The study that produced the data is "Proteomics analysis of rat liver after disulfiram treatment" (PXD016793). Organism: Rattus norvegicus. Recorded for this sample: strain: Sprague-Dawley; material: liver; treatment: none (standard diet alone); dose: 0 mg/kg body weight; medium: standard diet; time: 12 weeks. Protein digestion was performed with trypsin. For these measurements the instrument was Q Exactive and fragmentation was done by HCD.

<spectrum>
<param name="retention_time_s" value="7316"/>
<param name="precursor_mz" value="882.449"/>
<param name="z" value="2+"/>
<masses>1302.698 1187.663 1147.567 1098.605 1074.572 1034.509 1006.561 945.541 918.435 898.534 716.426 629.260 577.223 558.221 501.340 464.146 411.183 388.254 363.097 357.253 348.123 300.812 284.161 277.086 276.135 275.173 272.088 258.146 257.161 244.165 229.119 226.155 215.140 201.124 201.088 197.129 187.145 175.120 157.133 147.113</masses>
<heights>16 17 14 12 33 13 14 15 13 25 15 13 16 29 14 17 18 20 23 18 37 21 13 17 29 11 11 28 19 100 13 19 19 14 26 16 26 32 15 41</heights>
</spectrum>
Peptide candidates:
#1 ITSC[Carbamidomethyl]DIEVQDFVIPK, confident
Modifications: carbamidomethylation on C4
Elemental formula: C78H126N18O26S
Cleavages seen: 9 of 14
Measured neutral mass: 1762.883 Da
Labelled peaks: 244.165: y2; 147.113: y1; 1074.572: y9; 187.145: a2; 363.097: internal-SC[Carbamidomethyl]D; 215.140: b2; 226.155: y2-H2O; 357.253: y3; 464.146: internal-TSC[Carbamidomethyl]D; 1187.663: y10; 197.129: b2-H2O; 1302.698: y11; 577.223: b5; 945.541: y8; 918.435: b8; 284.161: b3-H2O